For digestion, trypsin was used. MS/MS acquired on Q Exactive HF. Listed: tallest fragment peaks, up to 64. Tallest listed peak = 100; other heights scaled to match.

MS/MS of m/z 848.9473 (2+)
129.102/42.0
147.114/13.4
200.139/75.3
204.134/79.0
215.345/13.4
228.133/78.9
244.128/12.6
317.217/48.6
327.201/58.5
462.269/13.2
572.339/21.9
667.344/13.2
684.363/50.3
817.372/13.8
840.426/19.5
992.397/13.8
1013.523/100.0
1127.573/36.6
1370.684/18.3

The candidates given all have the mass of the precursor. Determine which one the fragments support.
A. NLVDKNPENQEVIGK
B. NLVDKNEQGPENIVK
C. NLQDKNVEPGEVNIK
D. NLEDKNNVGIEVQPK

Option A.

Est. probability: 0.99
Labelled peaks:
* 1013.523 = y9
* 204.134 = y2
* 228.133 = b2
* 200.139 = a2
* 327.201 = b3
* 684.363 = b6
* 317.217 = y3
* 129.102 = y1-H2O
* 1127.573 = y10
* 840.426 = p-NH3++
* 1370.684 = y12
* 147.114 = y1
* 667.344 = b6-NH3
* 244.128 = int DK